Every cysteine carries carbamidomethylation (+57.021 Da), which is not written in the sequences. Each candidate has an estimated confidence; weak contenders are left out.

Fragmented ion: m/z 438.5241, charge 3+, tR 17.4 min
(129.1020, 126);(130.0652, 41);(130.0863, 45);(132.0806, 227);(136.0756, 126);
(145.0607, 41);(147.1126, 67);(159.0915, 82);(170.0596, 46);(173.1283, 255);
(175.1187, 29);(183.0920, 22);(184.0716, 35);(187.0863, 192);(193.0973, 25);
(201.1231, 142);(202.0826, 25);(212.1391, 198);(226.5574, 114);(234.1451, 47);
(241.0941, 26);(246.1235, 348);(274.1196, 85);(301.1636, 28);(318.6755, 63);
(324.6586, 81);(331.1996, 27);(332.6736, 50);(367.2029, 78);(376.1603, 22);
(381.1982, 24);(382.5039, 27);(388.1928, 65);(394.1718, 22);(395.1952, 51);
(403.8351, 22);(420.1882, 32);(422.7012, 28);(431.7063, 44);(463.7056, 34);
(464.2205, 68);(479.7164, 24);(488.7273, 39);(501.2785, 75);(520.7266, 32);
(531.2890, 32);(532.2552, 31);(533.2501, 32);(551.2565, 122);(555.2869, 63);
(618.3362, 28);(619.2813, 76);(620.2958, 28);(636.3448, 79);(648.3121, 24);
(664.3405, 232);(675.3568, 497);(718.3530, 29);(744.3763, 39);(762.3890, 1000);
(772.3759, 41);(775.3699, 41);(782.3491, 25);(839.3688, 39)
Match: SWGGSGYSHTM[Oxidation]K (prob. 98%)
Elemental formula: C56H80N16O19S; Calculated monoisotopic mass: 1312.5506 Da; Error: -0.1 ppm; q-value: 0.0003; Source protein: Peptidase S8 (CBS1_04240, A0ABX5QRB4); Protein's organism: Fervidobacterium changbaicum; Order not fixed by the main ion series: S1-W2, T10-M11
Annotated peaks:
(129.1020, 126) (y1-H2O);(130.0652, 41) (none);(130.0863, 45) (y1-NH3);(132.0806, 227) (none);(136.0756, 126) (immonium Y);
(145.0607, 41) (none);(147.1126, 67) (y1);(159.0915, 82) (immonium W);(170.0596, 46) (none);(173.1283, 255) (none);
(175.1187, 29) (none);(183.0920, 22) (none);(184.0716, 35) (none);(187.0863, 192) (none);(193.0973, 25) (none);
(201.1231, 142) (none);(202.0826, 25) (none);(212.1391, 198) (none);(226.5574, 114) (none);(234.1451, 47) (none);
(241.0941, 26) (none);(246.1235, 348) (a2);(274.1196, 85) (b2);(301.1636, 28) (none);(318.6755, 63) (none);
(324.6586, 81) (none);(331.1996, 27) (y3-CH4SO);(332.6736, 50) (none);(367.2029, 78) (none);(376.1603, 22) (none);
(381.1982, 24) (none);(382.5039, 27) (none);(388.1928, 65) (y7-CH4SO++);(394.1718, 22) (none);(395.1952, 51) (y3);
(403.8351, 22) (none);(420.1882, 32) (y7++);(422.7012, 28) (none);(431.7063, 44) (y8-CH4SO++);(463.7056, 34) (y8++);
(464.2205, 68) (none);(479.7164, 24) (none);(488.7273, 39) (y10-CH4SO++);(501.2785, 75) (none);(520.7266, 32) (y10++);
(531.2890, 32) (none);(532.2552, 31) (y4);(533.2501, 32) (none);(551.2565, 122) (none);(555.2869, 63) (y5-CH4SO);
(618.3362, 28) (none);(619.2813, 76) (y5);(620.2958, 28) (none);(636.3448, 79) (none);(648.3121, 24) (none);
(664.3405, 232) (none);(675.3568, 497) (none);(718.3530, 29) (y6-CH4SO);(744.3763, 39) (none);(762.3890, 1000) (none);
(772.3759, 41) (none);(775.3699, 41) (y7-CH4SO);(782.3491, 25) (y6);(839.3688, 39) (y7)

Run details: The sample derives from Fervidobacterium changbaicum. Sample details: strain: CBS-1; genome: CP026721. The digest was prepared with trypsin. MS/MS acquired on Orbitrap Exploris 480.